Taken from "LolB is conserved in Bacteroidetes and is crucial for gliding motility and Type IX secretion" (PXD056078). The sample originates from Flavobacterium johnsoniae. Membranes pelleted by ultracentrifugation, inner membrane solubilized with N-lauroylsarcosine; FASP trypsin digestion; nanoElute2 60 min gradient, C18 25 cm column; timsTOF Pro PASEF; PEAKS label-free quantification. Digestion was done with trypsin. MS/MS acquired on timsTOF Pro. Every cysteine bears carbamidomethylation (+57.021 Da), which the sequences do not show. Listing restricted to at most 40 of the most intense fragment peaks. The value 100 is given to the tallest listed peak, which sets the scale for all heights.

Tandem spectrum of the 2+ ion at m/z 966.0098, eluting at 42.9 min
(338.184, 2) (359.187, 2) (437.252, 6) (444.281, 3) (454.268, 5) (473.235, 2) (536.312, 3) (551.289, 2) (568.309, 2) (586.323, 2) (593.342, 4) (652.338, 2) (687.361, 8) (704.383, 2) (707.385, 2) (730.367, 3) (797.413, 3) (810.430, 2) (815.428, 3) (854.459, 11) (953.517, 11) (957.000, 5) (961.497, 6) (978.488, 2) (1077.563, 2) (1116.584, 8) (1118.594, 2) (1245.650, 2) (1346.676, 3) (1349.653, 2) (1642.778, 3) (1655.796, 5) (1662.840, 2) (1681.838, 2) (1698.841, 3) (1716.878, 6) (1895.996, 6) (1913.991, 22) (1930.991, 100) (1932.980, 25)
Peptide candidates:
#1 TLGTVNTQYVFNGVVYR, probability 99%
Error: +5.3 ppm
Explained intensity: 32%
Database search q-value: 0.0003
From protein: SusC/RagA family TonB-linked outer membrane protein (BKM63_08000, A0A1J7BVV5)
Protein positions: 645-661
Observed mass: 1930.005 Da
Stretches of unproven order: T1-L2, G3-V5, Y16-R17
Fragment assignments:
338.18	y2
437.25	y3
536.31	y4
593.34	y5
707.39	y6
854.46	y7
953.52	y8
1116.58	y9
730.37	y12^2+
1716.88	y15
586.32	b6
687.36	b7
815.43	b8
978.49	b9
1077.56	b10
1698.84	y15-18
454.27	b5-18
568.31	b6-18
797.41	b8-18
957.00	precursor-18^2+